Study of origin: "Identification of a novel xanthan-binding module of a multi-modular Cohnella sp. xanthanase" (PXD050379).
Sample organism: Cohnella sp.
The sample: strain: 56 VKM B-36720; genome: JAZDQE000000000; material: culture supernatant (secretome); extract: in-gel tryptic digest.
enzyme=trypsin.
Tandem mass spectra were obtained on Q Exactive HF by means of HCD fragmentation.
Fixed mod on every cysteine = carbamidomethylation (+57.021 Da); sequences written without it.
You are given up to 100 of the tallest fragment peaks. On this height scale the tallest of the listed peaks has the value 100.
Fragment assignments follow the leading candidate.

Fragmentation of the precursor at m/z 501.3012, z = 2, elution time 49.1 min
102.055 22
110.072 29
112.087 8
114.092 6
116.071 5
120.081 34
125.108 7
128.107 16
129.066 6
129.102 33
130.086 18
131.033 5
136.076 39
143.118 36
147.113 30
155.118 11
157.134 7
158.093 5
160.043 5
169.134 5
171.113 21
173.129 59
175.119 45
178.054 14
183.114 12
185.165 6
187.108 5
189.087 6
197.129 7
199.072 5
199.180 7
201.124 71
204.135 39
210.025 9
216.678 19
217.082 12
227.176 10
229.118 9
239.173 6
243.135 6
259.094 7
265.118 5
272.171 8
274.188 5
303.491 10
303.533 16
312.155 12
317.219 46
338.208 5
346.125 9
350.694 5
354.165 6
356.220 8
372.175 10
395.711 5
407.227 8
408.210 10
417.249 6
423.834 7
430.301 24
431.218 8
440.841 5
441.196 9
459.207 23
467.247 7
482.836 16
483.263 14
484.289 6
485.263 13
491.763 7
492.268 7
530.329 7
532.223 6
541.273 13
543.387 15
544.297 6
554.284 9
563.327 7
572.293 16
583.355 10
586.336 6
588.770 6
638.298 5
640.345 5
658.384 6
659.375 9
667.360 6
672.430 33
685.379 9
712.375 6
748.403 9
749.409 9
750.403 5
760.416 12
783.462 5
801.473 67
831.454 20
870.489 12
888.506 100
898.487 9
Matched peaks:
y1+ +K: 147.113
y2+ +G: 204.135
y3+ +L: 317.219
y4+ +L: 430.301
y5+ +L: 543.387
y6+ +E: 672.430
y7+ +E: 801.473
y8+ +S: 888.506
b2+ +LS: 201.124
b4+ +EE: 459.207
b5+ +L: 572.293
b6+ +L: 685.379
y1-H2O+: 129.102
y1-NH3+: 130.086
y2-NH3+: 187.108
y7-H2O+: 783.462
y8-H2O+: 870.489
b2-H2O+: 183.114
b3-H2O+: 312.155
b4-H2O+: 441.196
b5-H2O+: 554.284
a2+: 173.129
a5+: 544.297
internal SE-CO: 189.087
internal SE-H2O: 199.072
internal LL-CO: 199.180
internal SE: 217.082
internal LL: 227.176
internal EL: 243.135
internal EE: 259.094
internal ELL-H2O: 338.208
internal SEE: 346.125
internal EEL-H2O: 354.165
internal ELL: 356.220
internal EEL: 372.175
internal EELL: 485.263
immonium E: 102.055
Sequences that fit:
1. LSEELLLGK: 0.99
Molecular formula: C45H80N10O15 | Monoisotopic mass: 1000.5805 Da | Share of listed intensity explained: 54% | Bond coverage: 8 of 8 | From protein: ATP-dependent protease ATP-binding subunit ClpC (clpC, A0ABT6T926) | Order not shown by the fragments: none
Probable second peptide in the scan: GIATELLER (2+, m/z 501.29): b2+ 171.113, y1+ 175.119, y3+ 417.249, y4+ 530.329, y5+ 659.375, y7+ 831.454